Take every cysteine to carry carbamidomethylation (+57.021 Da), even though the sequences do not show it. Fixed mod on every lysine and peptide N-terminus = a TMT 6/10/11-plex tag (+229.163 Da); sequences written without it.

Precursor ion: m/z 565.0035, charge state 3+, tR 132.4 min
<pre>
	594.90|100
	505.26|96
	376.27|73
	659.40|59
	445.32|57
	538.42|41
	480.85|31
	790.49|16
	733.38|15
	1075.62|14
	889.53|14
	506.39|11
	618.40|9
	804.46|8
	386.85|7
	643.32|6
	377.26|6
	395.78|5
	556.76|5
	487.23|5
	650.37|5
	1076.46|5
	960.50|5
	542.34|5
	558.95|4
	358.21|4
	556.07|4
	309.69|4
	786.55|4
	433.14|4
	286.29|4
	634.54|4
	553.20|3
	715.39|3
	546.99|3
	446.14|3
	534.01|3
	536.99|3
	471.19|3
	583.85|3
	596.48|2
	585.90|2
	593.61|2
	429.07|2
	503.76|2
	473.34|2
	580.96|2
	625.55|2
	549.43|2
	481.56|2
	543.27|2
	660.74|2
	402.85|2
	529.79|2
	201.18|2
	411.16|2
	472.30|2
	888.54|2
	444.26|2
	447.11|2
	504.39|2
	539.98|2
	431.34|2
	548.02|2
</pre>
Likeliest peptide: QLATFVADLEK (confidence 0.99)
Chemical formula: C72[13C]8H131N15[15N]2O22
Mass error: +1.4 ppm
Explained intensity: 87%
Backbone bonds with an ion: 9 of 10
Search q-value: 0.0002
Source protein: Narbonolide/10-deoxymethynolide synthase PikA1 (PAPYR_8948, A0ABQ8U9J5)
Protein positions: 14166-14176
Observed mass: 1691.989 Da
Assigned peaks:
309.69 y(3)++
358.21 b(1)
376.27 y(1)
377.26 y(1) isotope
386.85 b(5)-H2O++
395.78 b(5)++
445.32 b(6)++
480.85 b(7)++
487.23 y(2)-H2O
505.26 y(2)
506.39 y(2) isotope
538.42 b(8)++
542.34 b(3)
543.27 b(3) isotope
585.90 b(9)-H2O++
594.90 b(9)++
618.40 y(3)
643.32 b(4)
650.37 b(10)-H2O++
659.40 b(10)++
715.39 y(4)-H2O
733.38 y(4)
790.49 b(5)
804.46 y(5)
889.53 b(6)
960.50 b(7)
1075.62 b(8)
1076.46 b(8) isotope

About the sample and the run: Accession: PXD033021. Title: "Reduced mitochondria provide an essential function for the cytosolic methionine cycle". The sample was obtained from Paratrimastix pyriformis. The sample: material: cells; tmt channels: differential centrifugation subcellular fractions (LOPIT). Digestion: trypsin. Data were collected with CID fragmentation on Orbitrap Fusion. The fragment scans are low resolution (about ±0.5 m/z).